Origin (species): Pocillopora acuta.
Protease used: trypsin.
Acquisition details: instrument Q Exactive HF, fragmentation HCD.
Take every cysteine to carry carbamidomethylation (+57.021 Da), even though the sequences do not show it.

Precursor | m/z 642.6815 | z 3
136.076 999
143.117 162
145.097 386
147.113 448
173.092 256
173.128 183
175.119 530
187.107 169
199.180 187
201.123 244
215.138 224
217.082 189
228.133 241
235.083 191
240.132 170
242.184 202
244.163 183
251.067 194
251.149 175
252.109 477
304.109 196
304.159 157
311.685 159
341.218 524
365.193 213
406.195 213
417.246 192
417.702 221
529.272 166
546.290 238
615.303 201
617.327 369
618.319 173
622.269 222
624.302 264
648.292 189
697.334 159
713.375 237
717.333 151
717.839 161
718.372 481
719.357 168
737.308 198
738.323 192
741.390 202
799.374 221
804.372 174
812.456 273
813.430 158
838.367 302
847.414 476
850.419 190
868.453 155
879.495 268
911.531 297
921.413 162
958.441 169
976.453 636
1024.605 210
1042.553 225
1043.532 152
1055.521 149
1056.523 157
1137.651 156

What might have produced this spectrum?
TAQCQTVIIVVDKEPPK
Reliability: almost certain

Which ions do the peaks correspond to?
341.22: y3; 147.11: y1; 145.10: a2; 911.53: y8; 812.46: y7; 173.09: b2; 713.38: y6; 1024.61: y9; 244.16: y2

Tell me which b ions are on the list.
b2.

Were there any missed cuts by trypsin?
Number missed: 1, directly after K13.